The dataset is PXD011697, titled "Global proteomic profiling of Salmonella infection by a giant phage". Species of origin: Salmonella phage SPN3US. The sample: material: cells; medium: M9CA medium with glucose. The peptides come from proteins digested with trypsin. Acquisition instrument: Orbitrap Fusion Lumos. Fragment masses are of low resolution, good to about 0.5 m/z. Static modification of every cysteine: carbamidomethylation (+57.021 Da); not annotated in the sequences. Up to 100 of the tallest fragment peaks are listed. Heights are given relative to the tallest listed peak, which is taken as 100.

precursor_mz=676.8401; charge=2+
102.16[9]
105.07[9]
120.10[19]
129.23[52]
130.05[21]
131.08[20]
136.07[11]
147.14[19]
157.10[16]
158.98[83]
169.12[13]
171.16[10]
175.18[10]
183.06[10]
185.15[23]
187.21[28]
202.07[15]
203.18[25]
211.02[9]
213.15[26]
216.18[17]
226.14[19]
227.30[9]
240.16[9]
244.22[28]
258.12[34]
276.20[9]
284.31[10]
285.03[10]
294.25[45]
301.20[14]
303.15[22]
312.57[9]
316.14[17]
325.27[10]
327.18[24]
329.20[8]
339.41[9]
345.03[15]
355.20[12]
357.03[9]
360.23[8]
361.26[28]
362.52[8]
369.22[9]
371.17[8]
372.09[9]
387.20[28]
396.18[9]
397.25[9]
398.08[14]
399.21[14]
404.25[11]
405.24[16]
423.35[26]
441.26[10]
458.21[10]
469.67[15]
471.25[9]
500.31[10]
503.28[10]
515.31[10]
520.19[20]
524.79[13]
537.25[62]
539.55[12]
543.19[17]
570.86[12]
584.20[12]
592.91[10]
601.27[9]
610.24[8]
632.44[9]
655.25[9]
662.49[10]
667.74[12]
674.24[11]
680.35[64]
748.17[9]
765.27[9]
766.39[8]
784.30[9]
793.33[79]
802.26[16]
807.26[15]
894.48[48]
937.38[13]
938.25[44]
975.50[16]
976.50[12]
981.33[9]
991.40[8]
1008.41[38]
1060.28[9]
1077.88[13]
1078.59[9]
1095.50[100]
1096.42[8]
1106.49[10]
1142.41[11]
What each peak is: 120.10: imm(F), 129.23: y1-H2O, 147.14: y1, 158.98: b2, 240.16: b3-H2O, 258.12: b3, 276.20: y2-H2O, 294.25: y2, 327.18: b4-H2O, 345.03: b4, 405.24: y3-H2O, 423.35: y3, 441.26: b5-H2O, 520.19: y4-NH3, 537.25: y4, 543.19: b6-NH3, 667.74: precursor-H2O++, 680.35: y5, 793.33: y6, 894.48: y7, 1008.41: y8, 1095.50: y9, 1096.42: y9 M+1
Putative peptide: TGVSNTLE[+14.0157]NEFK (probable)
Cleavages seen: 10 of 11
Neutral mass: 1351.666 Da
Order taken from the database: T1-G2